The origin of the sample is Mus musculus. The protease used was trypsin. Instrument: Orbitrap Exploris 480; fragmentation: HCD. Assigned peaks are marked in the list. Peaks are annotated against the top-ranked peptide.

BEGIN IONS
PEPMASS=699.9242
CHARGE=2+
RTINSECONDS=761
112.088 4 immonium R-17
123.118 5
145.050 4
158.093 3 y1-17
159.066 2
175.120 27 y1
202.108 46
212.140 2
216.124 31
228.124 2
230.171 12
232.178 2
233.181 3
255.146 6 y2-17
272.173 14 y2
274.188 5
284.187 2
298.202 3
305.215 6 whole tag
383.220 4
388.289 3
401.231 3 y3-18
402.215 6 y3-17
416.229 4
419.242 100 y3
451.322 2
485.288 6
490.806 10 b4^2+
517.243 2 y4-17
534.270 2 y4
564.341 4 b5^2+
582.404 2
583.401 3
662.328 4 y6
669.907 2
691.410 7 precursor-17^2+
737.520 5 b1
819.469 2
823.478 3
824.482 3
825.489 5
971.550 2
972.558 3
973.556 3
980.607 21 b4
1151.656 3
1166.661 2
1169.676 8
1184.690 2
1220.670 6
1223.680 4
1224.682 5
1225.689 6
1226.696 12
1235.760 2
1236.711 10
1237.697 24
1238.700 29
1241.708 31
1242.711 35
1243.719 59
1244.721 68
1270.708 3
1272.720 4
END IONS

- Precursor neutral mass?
  1397.834 Da, where the mass equals 2 times (m/z − 1.00728).

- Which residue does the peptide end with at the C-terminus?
  Arginine, i.e. R.

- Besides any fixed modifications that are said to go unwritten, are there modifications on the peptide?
  Yes, the peptide is modified: a TMTpro tag on the N-terminus and a TMTpro tag on K1.

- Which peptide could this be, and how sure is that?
  (+304.21)-K(+304.21)AGDFPR - confident

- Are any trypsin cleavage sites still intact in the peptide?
  Yes, 1: after K1.

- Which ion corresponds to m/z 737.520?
  The signal at m/z 737.520 corresponds to b1, namely the first residue (K), charge 1+.

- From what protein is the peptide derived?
  Bis(5'-adenosyl)-triphosphatase (Fhit, O89106), residues 103 to 109.

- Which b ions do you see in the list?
  b1, b4 and b5.